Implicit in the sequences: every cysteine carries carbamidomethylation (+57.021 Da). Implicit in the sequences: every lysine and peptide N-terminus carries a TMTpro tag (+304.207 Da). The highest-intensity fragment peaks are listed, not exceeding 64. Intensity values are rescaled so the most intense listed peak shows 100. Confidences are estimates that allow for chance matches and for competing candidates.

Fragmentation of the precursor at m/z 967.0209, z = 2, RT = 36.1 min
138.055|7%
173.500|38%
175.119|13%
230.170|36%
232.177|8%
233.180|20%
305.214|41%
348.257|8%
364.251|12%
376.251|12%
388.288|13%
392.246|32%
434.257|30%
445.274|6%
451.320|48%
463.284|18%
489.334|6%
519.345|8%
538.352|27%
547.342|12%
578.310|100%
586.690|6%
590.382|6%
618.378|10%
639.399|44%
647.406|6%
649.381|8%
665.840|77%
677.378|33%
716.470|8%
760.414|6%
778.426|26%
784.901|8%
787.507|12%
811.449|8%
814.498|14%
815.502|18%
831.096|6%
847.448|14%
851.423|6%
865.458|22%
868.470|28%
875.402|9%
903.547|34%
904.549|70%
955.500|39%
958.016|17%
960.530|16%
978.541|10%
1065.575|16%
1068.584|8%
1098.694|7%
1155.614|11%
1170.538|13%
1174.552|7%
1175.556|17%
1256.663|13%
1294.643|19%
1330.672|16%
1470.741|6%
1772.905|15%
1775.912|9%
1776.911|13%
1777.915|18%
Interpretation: SADVTSLSGGDTSK (confidence 99%)
Molecular formula: C68[13C]14H139N17[15N]4O31
Error: -1.3 ppm
Backbone bonds with an ion: 12 of 13
Organism: Rattus norvegicus
Neutral mass: 1932.027 Da
Matched peaks: 578.310 -> b3+; 451.320 -> y1+; 639.399 -> y3+; 305.214 -> tag ion; 955.500 -> y7+; 677.378 -> b4+; 392.246 -> b1+; 868.470 -> y6+; 538.352 -> y2+; 778.426 -> b5+; 865.458 -> b6+; 1294.643 -> b11+; 463.284 -> b2+; 958.016 -> prec-H2O++; 1065.575 -> b8+; 960.530 -> b7-H2O+; 847.448 -> b6-H2O+; 1256.663 -> y10+; 364.251 -> a1+; 1155.614 -> y9+; 978.541 -> b7+; 1068.584 -> y8+; 811.449 -> y5+; 649.381 -> a4+; 760.414 -> b5-H2O+; 445.274 -> b2-H2O+

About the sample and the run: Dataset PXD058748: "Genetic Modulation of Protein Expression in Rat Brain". The sample analysed here came from Rattus norvegicus. Sample details: material: whole brain. Digestion was done with trypsin. Note that the data were acquired on Orbitrap Fusion with HCD fragmentation.